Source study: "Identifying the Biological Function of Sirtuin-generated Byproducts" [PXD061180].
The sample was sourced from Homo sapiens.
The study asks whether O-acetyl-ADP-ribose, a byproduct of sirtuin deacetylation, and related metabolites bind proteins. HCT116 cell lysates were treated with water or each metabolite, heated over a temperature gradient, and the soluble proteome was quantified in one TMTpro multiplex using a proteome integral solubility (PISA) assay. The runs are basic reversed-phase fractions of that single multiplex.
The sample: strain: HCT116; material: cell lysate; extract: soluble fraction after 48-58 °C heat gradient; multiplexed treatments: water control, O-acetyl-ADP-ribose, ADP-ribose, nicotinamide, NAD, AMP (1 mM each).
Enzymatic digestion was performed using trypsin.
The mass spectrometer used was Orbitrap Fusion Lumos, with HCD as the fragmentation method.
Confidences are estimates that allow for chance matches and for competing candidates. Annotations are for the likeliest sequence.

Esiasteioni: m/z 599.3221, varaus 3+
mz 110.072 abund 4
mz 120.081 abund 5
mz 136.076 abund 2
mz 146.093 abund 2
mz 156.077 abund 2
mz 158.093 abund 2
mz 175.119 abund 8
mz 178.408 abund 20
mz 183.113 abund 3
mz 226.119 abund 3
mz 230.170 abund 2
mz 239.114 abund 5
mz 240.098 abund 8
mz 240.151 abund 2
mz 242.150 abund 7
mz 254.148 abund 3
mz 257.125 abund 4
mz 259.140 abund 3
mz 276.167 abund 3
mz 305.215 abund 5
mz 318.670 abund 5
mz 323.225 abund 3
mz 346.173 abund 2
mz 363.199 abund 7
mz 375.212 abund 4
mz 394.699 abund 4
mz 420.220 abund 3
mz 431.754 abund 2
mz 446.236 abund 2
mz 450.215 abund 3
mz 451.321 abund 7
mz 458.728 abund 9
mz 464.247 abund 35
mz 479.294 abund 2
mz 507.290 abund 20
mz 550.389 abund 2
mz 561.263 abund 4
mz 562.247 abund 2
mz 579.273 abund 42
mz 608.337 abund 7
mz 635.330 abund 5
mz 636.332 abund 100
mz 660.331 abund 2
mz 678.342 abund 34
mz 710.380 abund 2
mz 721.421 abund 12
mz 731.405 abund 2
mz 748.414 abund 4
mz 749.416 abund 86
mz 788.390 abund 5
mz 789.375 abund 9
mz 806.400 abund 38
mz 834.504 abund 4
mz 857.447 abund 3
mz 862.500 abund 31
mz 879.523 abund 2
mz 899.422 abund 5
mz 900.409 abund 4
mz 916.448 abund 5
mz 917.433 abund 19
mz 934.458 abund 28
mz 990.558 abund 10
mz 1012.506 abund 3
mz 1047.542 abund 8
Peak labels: [(158.09, "y(1)-NH3"), (175.12, "y(1)"), (242.15, "int LQ"), (257.13, "int QQ"), (259.14, "y(2)-NH3"), (276.17, "y(2)"), (305.22, "intact tag"), (346.17, "y(3)-NH3"), (363.20, "y(3)"), (394.70, "y(7)-H2O++"), (446.24, "y(4)-H2O"), (458.73, "y(8)-H2O++"), (464.25, "y(4)"), (479.29, "a(1)"), (507.29, "b(1)"), (561.26, "y(5)-H2O"), (562.25, "y(5)-NH3"), (579.27, "y(5)"), (608.34, "a(2)"), (636.33, "b(2)"), (660.33, "y(6)-H2O"), (678.34, "y(6)"), (721.42, "a(3)"), (731.41, "b(3)-H2O"), (749.42, "b(3)"), (788.39, "y(7)-H2O"), (789.38, "y(7)-NH3"), (806.40, "y(7)"), (834.50, "a(4)"), (862.50, "b(4)"), (916.45, "y(8)-H2O"), (917.43, "y(8)-NH3"), (934.46, "y(8)"), (990.56, "b(5)"), (1047.54, "y(9)")]
Best match: [+304.2071]-W[+15.9949]ELLQQVDTSTR [0.90]
PTMs: a TMTpro tag on the N-terminus and oxidation on W1
Theoretical neutral mass: 1794.9437 Da
Matched intensity: 83%
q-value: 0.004
Protein match: Keratin, type II cytoskeletal 1 (KRT1, P04264)
Protein positions: 212-223
Stretches of unproven order: none